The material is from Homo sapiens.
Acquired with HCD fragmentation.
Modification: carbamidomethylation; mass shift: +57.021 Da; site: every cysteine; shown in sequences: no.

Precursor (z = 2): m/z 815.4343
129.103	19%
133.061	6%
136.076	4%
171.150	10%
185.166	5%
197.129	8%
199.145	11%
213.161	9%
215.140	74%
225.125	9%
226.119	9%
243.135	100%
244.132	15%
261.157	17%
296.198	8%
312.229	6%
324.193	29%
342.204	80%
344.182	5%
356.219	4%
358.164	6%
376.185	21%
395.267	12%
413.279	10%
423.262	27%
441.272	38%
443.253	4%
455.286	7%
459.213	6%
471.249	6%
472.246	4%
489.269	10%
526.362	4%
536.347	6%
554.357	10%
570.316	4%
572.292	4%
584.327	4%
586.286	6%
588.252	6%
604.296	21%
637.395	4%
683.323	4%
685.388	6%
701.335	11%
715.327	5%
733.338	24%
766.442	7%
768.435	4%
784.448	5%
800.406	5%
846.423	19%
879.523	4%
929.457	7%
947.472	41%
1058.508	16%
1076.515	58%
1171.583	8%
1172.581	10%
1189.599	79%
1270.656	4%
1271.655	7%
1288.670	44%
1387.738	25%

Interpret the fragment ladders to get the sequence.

Taking the precursor at m/z 815.4343 with its charge of 2+, we get a neutral mass of 1628.854 Da.

y ladder from the C-terminus, baseline water + proton = 19.018:
y1 133.061: +114.043 = N
y2 261.157: +128.096 = K
y3 376.185: +115.028 = D
y4 489.269: +113.084 = L/I
y5 604.296: +115.027 = D
y6 733.338: +129.042 = E
y7 846.423: +113.085 = L/I
y8 947.472: +101.049 = T
y9 1076.515: +129.043 = E
y10 1189.599: +113.084 = L/I
y11 1288.670: +99.071 = V
y12 1387.738: +99.068 = V
MH+ exceeds the last y ion by 242.12, corresponding to a gap that may be E + L/I, or K + N (this step gives no order)

b series (read from the N-terminus; start 1.007, a proton):
b2 243.135: +242.128 = a gap that may be E + L/I, or K + N (this step gives no order)
b3 342.204: +99.069 = V
b4 441.272: +99.068 = V
b5 554.357: +113.085 = L/I
b7 784.448: +230.091 = a gap that may be E + T, or M + V (this step gives no order)

Putting the steps together: (242.128 Da)VVLETLEDLDKN. This is not a full sequence. L is written for L/I.

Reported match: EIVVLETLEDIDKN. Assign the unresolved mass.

242.128 = EI (calculated 242.127)
Whole peptide: calculated 1628.851 Da, measured 1628.854.

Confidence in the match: 0.99
Annotated peaks: y1 = 133.061; VV-CO internal = 171.150; IV-CO internal = 185.166; VV internal = 199.145; IV internal = 213.161; a2 = 215.140; b2-H2O = 225.125; b2 = 243.135; y2-NH3 = 244.132; y2 = 261.157; IVV internal = 312.229; b3-H2O = 324.193; b3 = 342.204; LET internal = 344.182; LED internal = 358.164; y3 = 376.185; a4 = 413.279; b4-H2O = 423.262; b4 = 441.272; VLET internal = 443.253; TLED internal = 459.213; LEDI internal = 471.249; y4-NH3 = 472.246; y4 = 489.269; a5 = 526.362; b5-H2O = 536.347; b5 = 554.357; y5-H2O = 586.286; y5 = 604.296; y6-H2O = 715.327; y6 = 733.338; b7-H2O = 766.442; b7 = 784.448; y7 = 846.423; b8-H2O = 879.523; y8-H2O = 929.457; y8 = 947.472; y9-H2O = 1058.508; y9 = 1076.515; y10-H2O = 1171.583; y10-NH3 = 1172.581; y10 = 1189.599; y11-H2O = 1270.656; y11 = 1288.670; y12 = 1387.738